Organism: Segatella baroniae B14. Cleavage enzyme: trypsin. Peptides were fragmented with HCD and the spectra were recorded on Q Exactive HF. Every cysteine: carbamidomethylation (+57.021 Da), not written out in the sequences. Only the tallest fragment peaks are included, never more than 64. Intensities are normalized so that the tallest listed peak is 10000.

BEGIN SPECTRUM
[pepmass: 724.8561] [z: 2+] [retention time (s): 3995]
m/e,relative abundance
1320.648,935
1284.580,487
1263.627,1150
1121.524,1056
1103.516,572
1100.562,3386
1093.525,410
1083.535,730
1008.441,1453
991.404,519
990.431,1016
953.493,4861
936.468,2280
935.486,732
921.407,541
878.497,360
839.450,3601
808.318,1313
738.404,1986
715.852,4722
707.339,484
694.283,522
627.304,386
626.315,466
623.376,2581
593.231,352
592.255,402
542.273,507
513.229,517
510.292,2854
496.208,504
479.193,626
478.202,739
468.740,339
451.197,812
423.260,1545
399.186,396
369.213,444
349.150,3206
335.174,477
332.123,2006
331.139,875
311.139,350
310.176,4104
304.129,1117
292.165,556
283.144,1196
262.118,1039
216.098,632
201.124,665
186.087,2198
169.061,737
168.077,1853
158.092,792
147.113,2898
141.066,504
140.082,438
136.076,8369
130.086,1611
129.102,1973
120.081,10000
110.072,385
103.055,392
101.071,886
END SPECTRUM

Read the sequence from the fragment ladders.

The neutral mass calculated from the precursor m/z 724.8561 and charge 2+ is 1447.698 Da.

y series, read from the C-terminus, beginning at water plus a proton (19.018):
y1 147.113: +128.095 = K
y2 310.176: +163.063 = Y
y3 423.260: +113.084 = L/I
y4 510.292: +87.032 = S
y5 623.376: +113.084 = L/I
y6 738.404: +115.028 = D
y7 839.450: +101.046 = T
y8 953.493: +114.043 = N
y9 1100.562: +147.069 = F
y10 1263.627: +163.065 = Y
y11 1320.648: +57.021 = G
From the final y ion to the whole peptide (MH+): 128.06 = Q

b series, reading in from the N-terminus, initial value a proton (1.007):
b2 186.087: +185.080 = a gap that could be A + N, or G + Q
b3 349.150: +163.063 = Y

The matched peptide is QGYFNTDLSLYK, calculated mass 1447.698 Da. Caveat: nothing in these steps tells L from I.

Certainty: very high
Fragment annotation: 147.113 (y1); 310.176 (y2); 423.260 (y3); 510.292 (y4); 623.376 (y5); 738.404 (y6); 839.450 (y7); 953.493 (y8); 1100.562 (y9); 1263.627 (y10); 1320.648 (y11); 186.087 (b2); 349.150 (b3); 129.102 (y1-H2O); 130.086 (y1-NH3); 292.165 (y2-H2O); 935.486 (y8-H2O); 936.468 (y8-NH3); 468.740 (y8-NH3++); 1083.535 (y9-NH3); 542.273 (y9-NH3++); 168.077 (b2-H2O); 169.061 (b2-NH3); 331.139 (b3-H2O); 332.123 (b3-NH3); 479.193 (b4-NH3); 592.255 (b5-H2O); 593.231 (b5-NH3); 694.283 (b6-NH3); 921.407 (b8-H2O); 1008.441 (b9-H2O); 1121.524 (b10-H2O); 1284.580 (b11-H2O); 101.071 (a1); 158.092 (a2); 715.852 (prec-H2O++); 201.124 (int. LS); 216.098 (int. NT); 262.118 (int. FN); 283.144 (int. YF-CO); 311.139 (int. YF); 120.081 (imm(F)); 136.076 (imm(Y))